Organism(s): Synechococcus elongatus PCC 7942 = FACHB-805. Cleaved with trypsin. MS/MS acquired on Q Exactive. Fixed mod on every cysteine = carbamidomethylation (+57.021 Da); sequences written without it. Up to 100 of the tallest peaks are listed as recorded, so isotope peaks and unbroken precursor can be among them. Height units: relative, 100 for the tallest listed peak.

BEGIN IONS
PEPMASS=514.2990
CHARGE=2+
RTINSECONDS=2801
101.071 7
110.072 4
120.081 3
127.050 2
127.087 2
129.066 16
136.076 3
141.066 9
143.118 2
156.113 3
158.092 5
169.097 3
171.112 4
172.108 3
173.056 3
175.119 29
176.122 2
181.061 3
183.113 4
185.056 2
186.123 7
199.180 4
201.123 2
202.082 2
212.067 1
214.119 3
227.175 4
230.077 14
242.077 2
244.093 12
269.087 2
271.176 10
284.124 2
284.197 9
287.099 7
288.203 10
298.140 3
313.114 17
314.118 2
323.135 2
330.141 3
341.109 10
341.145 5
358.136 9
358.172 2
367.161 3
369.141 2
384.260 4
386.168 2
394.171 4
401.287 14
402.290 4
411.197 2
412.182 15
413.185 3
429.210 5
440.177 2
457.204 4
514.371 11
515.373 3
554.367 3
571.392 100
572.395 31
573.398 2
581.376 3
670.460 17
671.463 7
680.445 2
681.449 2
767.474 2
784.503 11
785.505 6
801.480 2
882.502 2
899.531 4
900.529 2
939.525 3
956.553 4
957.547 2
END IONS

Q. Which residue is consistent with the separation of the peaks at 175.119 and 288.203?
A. The separation is 113.084, consistent with leucine or isoleucine (L/I) at residue mass 113.084.

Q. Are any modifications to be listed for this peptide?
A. The answer is no.

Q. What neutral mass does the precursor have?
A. Mass (neutral) 1026.583 Da, computed as (m/z − 1.00728) × 2.

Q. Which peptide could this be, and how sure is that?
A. AGDNVGLLLR (99%)

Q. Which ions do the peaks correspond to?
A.
ion	m/z
y5	571.392
y5 iso1	572.395
y1	175.119
y6	670.460
b2	129.066
DN internal	230.077
y3	401.287
b3	244.093
y7	784.503
b4-NH3	341.109
y2-NH3	271.176
y2	288.203
b4	358.136
GLL internal	284.197
GDN internal	287.099
NV-CO internal	186.123
a2	101.071
y6 iso1	671.463
y7 iso1	785.505
y1-NH3	158.092
a5	429.210
y8	899.531
b5	457.204
y3-NH3	384.260
LL internal	227.175
y9	956.553
LL-CO internal	199.180
y3 iso1	402.290
GL internal	171.112
NV internal	214.119
y9-NH3	939.525
y5-NH3	554.367
a4	330.141
GD internal	173.056
b5-NH3	440.177
y5 iso2	573.398
y8-NH3	882.502
GDNV internal	386.168
y8 iso1	900.529
GL-CO internal	143.118
y7-NH3	767.474
y1 iso1	176.122
DN-CO internal	202.082

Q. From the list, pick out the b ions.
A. b2, b3, b4 and b5.

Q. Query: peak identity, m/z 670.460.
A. mz=670.460; ion=y6; description=the last 6 residues (VGLLLR), charge 1+

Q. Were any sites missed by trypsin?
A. No, none.

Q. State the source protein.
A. Elongation factor Tu (tuf, P33171), residues 281 to 290.